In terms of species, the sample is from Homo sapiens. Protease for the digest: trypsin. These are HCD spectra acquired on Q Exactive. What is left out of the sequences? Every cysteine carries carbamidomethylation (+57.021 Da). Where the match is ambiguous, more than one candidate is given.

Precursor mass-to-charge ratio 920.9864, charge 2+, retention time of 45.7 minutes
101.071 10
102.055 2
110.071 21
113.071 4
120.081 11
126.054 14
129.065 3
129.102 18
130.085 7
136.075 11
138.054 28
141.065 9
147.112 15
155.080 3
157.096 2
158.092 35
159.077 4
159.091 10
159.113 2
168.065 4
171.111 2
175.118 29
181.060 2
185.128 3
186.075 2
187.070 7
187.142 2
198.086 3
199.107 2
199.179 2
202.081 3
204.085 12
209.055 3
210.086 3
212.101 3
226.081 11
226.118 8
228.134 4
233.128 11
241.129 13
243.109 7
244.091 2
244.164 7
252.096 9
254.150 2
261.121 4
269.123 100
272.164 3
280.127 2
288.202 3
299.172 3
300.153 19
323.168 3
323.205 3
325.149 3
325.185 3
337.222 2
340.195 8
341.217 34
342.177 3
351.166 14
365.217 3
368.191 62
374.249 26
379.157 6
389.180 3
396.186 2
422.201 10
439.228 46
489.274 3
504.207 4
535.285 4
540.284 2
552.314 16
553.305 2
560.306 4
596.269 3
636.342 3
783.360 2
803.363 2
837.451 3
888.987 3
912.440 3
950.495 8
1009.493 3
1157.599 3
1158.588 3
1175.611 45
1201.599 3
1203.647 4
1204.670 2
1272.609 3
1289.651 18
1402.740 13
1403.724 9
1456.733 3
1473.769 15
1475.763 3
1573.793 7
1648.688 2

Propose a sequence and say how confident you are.
(+26.02)-NQVALNPQNTVFDAKR, probability 85%

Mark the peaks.
imm. Q 101.071, a1 113.071, imm. F 120.081, b1 141.065, y1-NH3 158.092, int(DA-CO) 159.077, int(VA) 171.111, y1 175.118, int(AL) 185.128, int(DA) 187.070, int(NP) 212.101, int(PQ) 226.118, int(QV) 228.134, a2 241.129, int(QN) 243.109, b2-NH3 252.096, b2 269.123, int(QVA) 299.172, int(LNP) 325.185, a3 340.195, b3-NH3 351.166, b3 368.191, y3 374.249, b4-NH3 422.201, b4 439.228, y4 489.274, b5-NH3 535.285, b5 552.314, y5 636.342, y8 950.495, y10-H2O 1157.599, y10-NH3 1158.588, y10 1175.611, y11 1289.651, y12 1402.740, y13-NH3 1456.733, y13 1473.769

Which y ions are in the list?
y1, y3, y4, y5, y8, y10, y11, y12 and y13.